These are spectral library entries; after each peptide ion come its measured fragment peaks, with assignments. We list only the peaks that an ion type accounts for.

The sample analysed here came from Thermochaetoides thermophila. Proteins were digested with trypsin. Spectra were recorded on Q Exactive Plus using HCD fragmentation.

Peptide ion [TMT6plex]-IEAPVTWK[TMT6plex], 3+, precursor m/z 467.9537
[159.091, 18](imm(W)) [230.170, 15](whole tag) [260.139, 5](int TW-28)
[273.167, 10](y2-17^2) [281.680, 1](y2^2) [288.133, 2](int TW)
[298.175, 2](int PVT) [315.259, 3](a1) [343.253, 5](b1)
[376.275, 53](y1) [421.258, 2](y5-18^2) [444.301, 3](a2)
[461.952, 1](prec-18^3) [472.295, 29](b2) [515.338, 9](a3)
[525.323, 1](b3-18) [543.333, 100](b3) [562.354, 39](y2)
[640.386, 10](b4) [645.390, 2](y3-18) [663.401, 38](y3)
[711.459, 9](a5) [739.454, 21](b5) [744.459, 2](y4-18)
[762.470, 3](y4) [812.501, 1](a6) [822.493, 4](b6-18)
[840.500, 5](b6)
Conf.: almost certain, 99%

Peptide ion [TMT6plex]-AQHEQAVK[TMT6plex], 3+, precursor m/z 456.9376
[101.071, 4](imm(Q)) [102.055, 9](imm(E)) [110.071, 56](imm(H))
[230.170, 21](whole tag) [240.097, 10](int EQ-18) [249.097, 2](int HE-18)
[258.108, 3](int EQ) [267.108, 3](int HE) [273.212, 3](a1)
[283.665, 53](b3^2) [301.207, 17](b1) [348.186, 49](b4^2)
[376.275, 77](y1) [401.270, 10](a2) [403.211, 3](b5-18^2)
[403.707, 3](b5-17^2) [412.216, 52](b5^2) [429.265, 100](b2)
[439.225, 2](b6-17^2) [447.734, 18](b6^2) [450.932, 5](prec-18^3)
[451.263, 10](prec-17^3) [475.343, 55](y2) [497.270, 3](b7^2)
[538.329, 19](a3) [546.380, 66](y3) [566.324, 48](b3)
[656.428, 6](y4-18) [657.413, 28](y4-17) [667.370, 5](a4)
[674.439, 40](y4) [695.367, 25](b4) [785.470, 4](y5-18)
[803.482, 14](y5) [823.425, 3](b5) [894.459, 4](b6)
[993.528, 2](b7)
Conf.: almost certain, 99%

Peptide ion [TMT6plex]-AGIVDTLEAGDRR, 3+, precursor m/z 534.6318
[112.087, 7](imm(R-17)) [166.113, 100](y2^2) [175.119, 33](y1)
[215.102, 5](int VD) [230.170, 23](whole tag) [287.656, 25](y5^2)
[301.206, 5](b1) [314.193, 7](y2-17) [331.219, 16](y2)
[352.177, 5](y6^2) [358.228, 8](b2) [408.719, 6](y7^2)
[443.316, 6](a3) [459.243, 58](y8^2) [471.312, 37](b3)
[486.240, 9](y4-17) [503.266, 4](y4) [528.628, 13](prec-18^3)
[556.293, 5](y5-18) [557.277, 19](y5-17) [570.380, 22](b4)
[574.302, 8](y5) [651.344, 7](y12^2) [685.338, 9](y6-18)
[685.406, 82](b5) [686.322, 24](y6-17) [703.345, 9](y6)
[714.384, 10](b12^2) [768.446, 13](b6-18) [786.455, 36](b6)
[799.406, 6](y7-17) [899.544, 9](b7) [1015.480, 4](y9-17)
[1028.581, 9](b8) [1271.667, 26](b11)
Conf.: almost certain, 99%

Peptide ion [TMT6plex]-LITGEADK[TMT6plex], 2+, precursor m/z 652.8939
[230.169, 100](whole tag) [315.258, 35](a1) [343.253, 85](b1)
[376.274, 93](y1) [428.342, 10](a2) [456.337, 55](b2)
[491.302, 17](y2) [529.390, 4](a3) [557.384, 25](b3)
[562.338, 26](y3) [614.404, 10](b4) [643.888, 16](prec-18^2)
[691.380, 10](y4) [715.453, 7](a5) [743.449, 31](b5)
[748.403, 47](y5) [786.493, 3](a6) [814.485, 18](b6)
[831.440, 4](y6-18) [849.450, 89](y6) [929.512, 72](b7)
[944.521, 4](y7-18) [962.533, 79](y7)
Conf.: almost certain, 99%

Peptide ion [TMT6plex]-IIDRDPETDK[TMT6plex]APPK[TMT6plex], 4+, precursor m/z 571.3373
[230.170, 30](whole tag) [285.694, 12](y3^2) [343.254, 5](b1)
[364.237, 10](b4^2) [376.275, 21](y1) [421.750, 100](b5^2)
[456.338, 5](b2) [473.328, 18](y2) [499.841, 35](y5^2)
[534.797, 5](b7^2) [547.978, 5](b10^3) [548.309, 6](b10^3 iso1)
[566.836, 6](prec-18^4) [567.087, 6](prec-17^4) [607.879, 20](y7^2)
[641.418, 8](y4) [642.834, 35](b9^2) [647.367, 5](y13^3)
[672.402, 6](y8^2) [720.927, 95](y9^2) [825.466, 19](b5-17)
[848.468, 6](b11-17^2) [856.987, 6](b11^2) [871.470, 5](int PETDK[TMT6plex]A)
Conf.: almost certain, 99%